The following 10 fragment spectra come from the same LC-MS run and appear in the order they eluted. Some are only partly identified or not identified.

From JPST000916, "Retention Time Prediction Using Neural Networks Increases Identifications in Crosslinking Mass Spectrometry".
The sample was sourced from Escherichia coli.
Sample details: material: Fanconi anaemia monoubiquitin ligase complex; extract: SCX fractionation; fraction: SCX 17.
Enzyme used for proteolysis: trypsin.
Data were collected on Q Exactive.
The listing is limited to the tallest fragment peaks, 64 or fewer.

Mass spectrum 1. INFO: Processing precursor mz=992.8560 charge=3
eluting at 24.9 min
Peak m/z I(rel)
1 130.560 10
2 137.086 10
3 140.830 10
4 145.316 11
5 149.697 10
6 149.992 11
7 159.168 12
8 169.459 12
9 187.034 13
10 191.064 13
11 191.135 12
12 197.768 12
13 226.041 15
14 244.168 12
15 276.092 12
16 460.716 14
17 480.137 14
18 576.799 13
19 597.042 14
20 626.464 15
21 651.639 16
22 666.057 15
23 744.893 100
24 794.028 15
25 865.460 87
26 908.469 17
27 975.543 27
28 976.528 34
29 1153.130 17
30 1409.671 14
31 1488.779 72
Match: FGELKPDVFVGIDAPDFNITLEGNLKK
Chance of being right: 60%
Runners-up: none
Assignments: 744.893 (b14(2+)); 1153.130 (y21(2+)); 1488.779 (b14)

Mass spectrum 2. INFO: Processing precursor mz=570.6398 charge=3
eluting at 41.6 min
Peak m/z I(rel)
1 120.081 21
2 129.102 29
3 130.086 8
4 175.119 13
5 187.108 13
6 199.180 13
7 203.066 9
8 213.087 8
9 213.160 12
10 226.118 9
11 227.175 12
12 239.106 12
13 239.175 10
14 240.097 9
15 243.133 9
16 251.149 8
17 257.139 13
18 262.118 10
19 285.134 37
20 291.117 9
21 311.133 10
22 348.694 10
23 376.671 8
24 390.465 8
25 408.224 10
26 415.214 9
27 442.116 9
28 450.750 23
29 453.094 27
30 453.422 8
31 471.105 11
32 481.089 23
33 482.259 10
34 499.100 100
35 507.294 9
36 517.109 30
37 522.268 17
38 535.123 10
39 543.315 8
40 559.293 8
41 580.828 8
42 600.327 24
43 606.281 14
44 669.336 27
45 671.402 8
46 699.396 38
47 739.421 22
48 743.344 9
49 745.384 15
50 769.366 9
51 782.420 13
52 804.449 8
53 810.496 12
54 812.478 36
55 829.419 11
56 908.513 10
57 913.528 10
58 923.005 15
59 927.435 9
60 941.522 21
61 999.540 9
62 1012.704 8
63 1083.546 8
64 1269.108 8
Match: HFTLKSDVLFNFNK
Chance of being right: 99%
Runners-up: none
Bond coverage: 7 of 13
Assignments: 120.081 (Imm-F); 129.102 (y1-H2O); 130.086 (y1-NH3); 257.139 (a2); 285.134 (b2); 348.694 (b6-H2O(2+)); 408.224 (y3); 415.214 (b7(2+)); 522.268 (y4); 669.336 (y5); 782.420 (y6); 829.419 (b7); 1083.546 (y9)

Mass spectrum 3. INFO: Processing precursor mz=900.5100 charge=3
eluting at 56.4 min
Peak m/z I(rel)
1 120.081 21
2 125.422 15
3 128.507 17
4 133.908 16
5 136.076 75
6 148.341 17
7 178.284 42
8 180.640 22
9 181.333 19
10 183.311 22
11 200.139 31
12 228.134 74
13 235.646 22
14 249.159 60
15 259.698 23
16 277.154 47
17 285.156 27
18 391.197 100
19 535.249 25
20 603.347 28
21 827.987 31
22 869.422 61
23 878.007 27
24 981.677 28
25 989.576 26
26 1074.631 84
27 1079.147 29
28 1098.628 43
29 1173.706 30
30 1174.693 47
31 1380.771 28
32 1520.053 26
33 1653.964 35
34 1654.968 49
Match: YINIGVAVDTPNGLVVPVFKDVNKK
Chance of being right: 90%
Runners-up: none
Bond coverage: 8 of 24
Assignments: 120.081 (Imm-F); 136.076 (Imm-Y); 200.139 (internal-IN-CO); 228.134 (internal-IN); 249.159 (a2); 277.154 (b2); 285.156 (internal-NIG); 391.197 (b3); 603.347 (y5); 878.007 (y16(2+)); 1074.631 (y9); 1098.628 (y21(2+)); 1173.706 (y10); 1653.964 (y15); 1654.968 (y15 13C)

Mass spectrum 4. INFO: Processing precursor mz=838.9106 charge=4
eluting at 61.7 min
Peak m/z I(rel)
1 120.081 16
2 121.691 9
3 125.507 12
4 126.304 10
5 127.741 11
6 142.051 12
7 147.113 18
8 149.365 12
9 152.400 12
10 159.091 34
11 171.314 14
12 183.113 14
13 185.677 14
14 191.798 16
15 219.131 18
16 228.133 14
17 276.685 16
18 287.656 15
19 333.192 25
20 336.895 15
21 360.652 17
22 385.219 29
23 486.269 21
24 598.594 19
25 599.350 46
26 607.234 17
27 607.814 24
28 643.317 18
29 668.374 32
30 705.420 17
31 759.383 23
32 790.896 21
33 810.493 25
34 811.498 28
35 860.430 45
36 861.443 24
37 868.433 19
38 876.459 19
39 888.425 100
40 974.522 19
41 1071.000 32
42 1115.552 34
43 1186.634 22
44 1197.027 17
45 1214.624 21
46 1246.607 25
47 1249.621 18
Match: RLDTLC(+57.02)ELNVMEQVYNLGHSTIM(+15.99)QSAWK
Chance of being right: 65%
Runners-up: RLDTLC(+57.02)ELNVM(+15.99)EQVYNLGHSTIMQSAWK (20%)
Assignments under the best match: 147.113 (y1); 159.091 (Imm-W); 333.192 (y2); 385.219 (b3); 486.269 (b4); 599.350 (b5); 607.814 (b10(2+)); 759.383 (b6); 860.430 (a7); 888.425 (b7); 1115.552 (b9); 1186.634 (a10); 1214.624 (b10)

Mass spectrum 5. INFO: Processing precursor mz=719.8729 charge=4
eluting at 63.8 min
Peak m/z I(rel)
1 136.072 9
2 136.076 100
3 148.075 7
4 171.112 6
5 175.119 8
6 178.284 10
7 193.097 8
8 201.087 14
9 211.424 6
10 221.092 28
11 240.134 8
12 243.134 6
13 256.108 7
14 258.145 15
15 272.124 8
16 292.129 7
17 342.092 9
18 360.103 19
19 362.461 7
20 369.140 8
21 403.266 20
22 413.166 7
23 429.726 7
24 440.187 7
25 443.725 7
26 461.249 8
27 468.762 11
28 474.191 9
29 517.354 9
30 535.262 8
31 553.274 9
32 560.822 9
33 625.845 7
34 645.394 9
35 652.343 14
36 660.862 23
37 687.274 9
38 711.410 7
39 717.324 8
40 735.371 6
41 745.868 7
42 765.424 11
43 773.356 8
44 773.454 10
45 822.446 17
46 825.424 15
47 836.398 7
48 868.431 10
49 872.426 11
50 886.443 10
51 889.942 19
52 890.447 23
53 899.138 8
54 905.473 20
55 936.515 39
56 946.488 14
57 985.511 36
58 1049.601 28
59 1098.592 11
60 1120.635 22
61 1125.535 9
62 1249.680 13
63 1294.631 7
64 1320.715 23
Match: YGLSAGHSLVIEDDVAEALYQELKQK
Chance of being right: 99%
Runners-up: none
Bond coverage: 14 of 25
Assignments: 136.076 (Imm-Y); 171.112 (internal-GL); 193.097 (a2); 201.087 (internal-AE); 221.092 (b2); 243.134 (internal-IE); 258.145 (y2-NH3); 272.124 (internal-AEA); 292.129 (internal-YQ); 342.092 (internal-EDD-H2O); 360.103 (internal-EDD); 403.266 (y3); 443.725 (b9(2+)); 468.762 (y7(2+)); 560.822 (y9(2+)); 645.394 (y5); 652.343 (y11-NH3(2+)); 660.862 (y11(2+)); 773.356 (b8); 773.454 (y6); 825.424 (y14(2+)); 868.431 (b9-H2O); 886.443 (b9); 889.942 (y15(2+)); 890.447 (y15(2+) 13C); 936.515 (y7); 946.488 (y16(2+)); 985.511 (b10); 1049.601 (y8); 1098.592 (b11); 1120.635 (y9); 1249.680 (y10); 1320.715 (y11)

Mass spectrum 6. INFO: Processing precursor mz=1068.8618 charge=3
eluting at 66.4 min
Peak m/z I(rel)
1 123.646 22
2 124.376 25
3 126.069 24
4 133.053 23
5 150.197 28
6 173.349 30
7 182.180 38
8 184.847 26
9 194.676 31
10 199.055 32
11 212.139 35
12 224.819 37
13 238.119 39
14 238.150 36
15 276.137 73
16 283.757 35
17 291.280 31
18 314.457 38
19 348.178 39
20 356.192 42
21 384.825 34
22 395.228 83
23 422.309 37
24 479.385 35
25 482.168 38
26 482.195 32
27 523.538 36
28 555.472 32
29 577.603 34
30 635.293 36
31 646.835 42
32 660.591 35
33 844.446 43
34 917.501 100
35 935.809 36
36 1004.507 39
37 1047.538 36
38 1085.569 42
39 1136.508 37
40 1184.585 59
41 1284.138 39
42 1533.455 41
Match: M(+15.99)KAQYSIAGMTSGVVVGTDHAAEAITGFFTK
Chance of being right: 60%
Runners-up: none
Assignments: 212.139 (b2-CH4SO); 238.119 (b4(2+)); 276.137 (b2); 395.228 (y3); 646.835 (y12(2+)); 1284.138 (y26(2+))

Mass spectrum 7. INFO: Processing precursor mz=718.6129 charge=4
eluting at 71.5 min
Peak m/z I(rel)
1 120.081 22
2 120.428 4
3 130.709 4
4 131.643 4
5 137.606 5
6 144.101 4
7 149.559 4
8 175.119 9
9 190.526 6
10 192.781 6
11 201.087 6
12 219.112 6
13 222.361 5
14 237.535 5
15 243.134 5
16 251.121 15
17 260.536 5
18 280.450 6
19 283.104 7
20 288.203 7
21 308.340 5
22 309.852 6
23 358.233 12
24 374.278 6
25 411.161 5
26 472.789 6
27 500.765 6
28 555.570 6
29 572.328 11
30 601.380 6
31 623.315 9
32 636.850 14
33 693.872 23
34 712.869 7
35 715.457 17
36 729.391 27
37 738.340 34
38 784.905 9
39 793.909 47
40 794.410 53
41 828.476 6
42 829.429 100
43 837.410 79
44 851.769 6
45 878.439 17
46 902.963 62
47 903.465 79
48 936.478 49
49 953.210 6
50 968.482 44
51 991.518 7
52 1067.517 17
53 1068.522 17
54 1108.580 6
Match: VSDHALDVVMFAEANEAELDSILARR
Chance of being right: 99%
Runners-up: none
Bond coverage: 13 of 25
Assignments: 120.081 (Imm-F); 175.119 (y1); 201.087 (internal-AE); 219.112 (internal-FA); 243.134 (internal-EL); 358.233 (y6(2+)); 411.161 (internal-SDHA); 572.328 (y10(2+)); 623.315 (b6); 636.850 (y11(2+)); 693.872 (y12(2+)); 715.457 (y6); 729.391 (y13(2+)); 738.340 (b7); 784.905 (y14-H2O(2+)); 793.909 (y14(2+)); 794.410 (y14(2+) 13C); 829.429 (y15(2+)); 837.410 (b8); 902.963 (y16(2+)); 903.465 (y16(2+) 13C); 936.478 (b9); 968.482 (y17(2+)); 1067.517 (b10); 1068.522 (b10 13C)

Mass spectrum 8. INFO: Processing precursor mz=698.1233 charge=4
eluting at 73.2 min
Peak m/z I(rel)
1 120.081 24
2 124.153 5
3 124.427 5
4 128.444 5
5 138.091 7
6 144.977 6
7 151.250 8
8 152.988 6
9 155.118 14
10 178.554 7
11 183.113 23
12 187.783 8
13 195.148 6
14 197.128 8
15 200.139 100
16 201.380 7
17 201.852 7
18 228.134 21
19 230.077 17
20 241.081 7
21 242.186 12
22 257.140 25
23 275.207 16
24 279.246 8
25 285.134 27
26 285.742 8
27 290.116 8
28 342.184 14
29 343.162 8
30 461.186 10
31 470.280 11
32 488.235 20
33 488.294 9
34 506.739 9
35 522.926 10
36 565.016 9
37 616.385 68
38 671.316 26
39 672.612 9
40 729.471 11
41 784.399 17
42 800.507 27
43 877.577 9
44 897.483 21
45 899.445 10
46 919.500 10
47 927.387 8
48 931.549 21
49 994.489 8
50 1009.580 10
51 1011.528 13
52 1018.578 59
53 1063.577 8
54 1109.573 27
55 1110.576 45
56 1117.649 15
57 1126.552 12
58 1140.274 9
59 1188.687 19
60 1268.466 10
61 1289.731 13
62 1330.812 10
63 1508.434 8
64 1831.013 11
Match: NLGFSHLEIINDFTAVSMAIPMLKK
Chance of being right: 90%
Runners-up: none
Bond coverage: 11 of 24
Assignments: 120.081 (Imm-F); 200.139 (a2); 228.134 (b2); 230.077 (internal-ND); 242.186 (internal-LK); 275.207 (y2); 290.116 (internal-SMA); 342.184 (internal-IPM); 343.162 (internal-IND); 470.280 (internal-PMLK); 616.385 (y5); 729.471 (y6); 800.507 (y7); 931.549 (y8); 1011.528 (b9); 1018.578 (y9); 1117.649 (y10); 1188.687 (y11); 1289.731 (y12)

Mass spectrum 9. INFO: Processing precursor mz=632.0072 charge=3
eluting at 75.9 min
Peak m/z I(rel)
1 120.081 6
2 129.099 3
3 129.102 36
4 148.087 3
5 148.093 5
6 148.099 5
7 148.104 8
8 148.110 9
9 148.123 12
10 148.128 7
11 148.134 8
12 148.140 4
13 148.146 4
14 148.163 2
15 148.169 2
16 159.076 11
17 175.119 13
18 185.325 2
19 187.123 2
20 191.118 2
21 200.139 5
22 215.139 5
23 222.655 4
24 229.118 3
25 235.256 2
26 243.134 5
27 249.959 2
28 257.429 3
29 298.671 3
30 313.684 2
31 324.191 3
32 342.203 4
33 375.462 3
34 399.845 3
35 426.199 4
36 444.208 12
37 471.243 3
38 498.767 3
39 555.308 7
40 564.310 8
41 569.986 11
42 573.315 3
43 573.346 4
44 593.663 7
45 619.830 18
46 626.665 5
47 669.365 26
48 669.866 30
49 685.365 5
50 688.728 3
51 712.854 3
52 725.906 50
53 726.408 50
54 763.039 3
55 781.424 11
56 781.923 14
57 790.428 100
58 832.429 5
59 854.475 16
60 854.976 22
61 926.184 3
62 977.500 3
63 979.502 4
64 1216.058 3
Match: DAKELVELFFEEIRR
Chance of being right: 99%
Runners-up: none
Bond coverage: 11 of 14
Assignments: 120.081 (Imm-F); 159.076 (a2); 175.119 (y1); 200.139 (internal-AK); 215.139 (internal-EL-CO); 222.655 (y3(2+)); 229.118 (internal-VE); 243.134 (internal-EL); 324.191 (internal-ELV-H2O); 342.203 (internal-ELV); 426.199 (b4-H2O); 444.208 (b4); 471.243 (internal-ELVE); 498.767 (y7(2+)); 555.308 (y8(2+)); 569.986 (y13(3+)); 573.346 (y4); 593.663 (y14(3+)); 619.830 (y9(2+)); 669.365 (y10(2+)); 669.866 (y10(2+) 13C); 685.365 (y5-NH3); 725.906 (y11(2+)); 726.408 (y11(2+) 13C); 781.424 (y12-H2O(2+)); 781.923 (y12-H2O(2+) 13C); 790.428 (y12(2+)); 832.429 (y6-NH3); 854.475 (y13(2+)); 854.976 (y13(2+) 13C); 979.502 (y7-NH3)

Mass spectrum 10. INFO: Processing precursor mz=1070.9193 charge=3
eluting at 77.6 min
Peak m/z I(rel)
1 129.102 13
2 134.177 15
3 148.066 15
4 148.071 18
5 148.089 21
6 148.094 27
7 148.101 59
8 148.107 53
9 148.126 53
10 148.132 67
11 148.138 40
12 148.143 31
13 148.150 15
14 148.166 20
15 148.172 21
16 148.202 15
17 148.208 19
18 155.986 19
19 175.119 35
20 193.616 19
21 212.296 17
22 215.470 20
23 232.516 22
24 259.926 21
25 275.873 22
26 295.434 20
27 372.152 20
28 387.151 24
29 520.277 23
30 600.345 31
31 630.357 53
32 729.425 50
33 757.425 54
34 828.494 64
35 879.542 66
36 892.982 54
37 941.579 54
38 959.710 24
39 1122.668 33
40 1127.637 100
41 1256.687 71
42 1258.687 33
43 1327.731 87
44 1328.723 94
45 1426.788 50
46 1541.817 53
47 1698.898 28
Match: LSNPVRLVKDYLDGVDVAEGELVVLENVR
Chance of being right: 90%
Runners-up: none
Bond coverage: 13 of 28
Assignments: 175.119 (y1); 387.151 (internal-DGVD); 520.277 (internal-KDYL); 630.357 (y5); 729.425 (y6); 757.425 (b13(2+)); 828.494 (y7); 879.542 (b8); 892.982 (b16(2+)); 941.579 (y8); 1122.668 (b10); 1127.637 (y10); 1256.687 (y11); 1327.731 (y12); 1328.723 (y12 13C); 1426.788 (y13); 1541.817 (y14)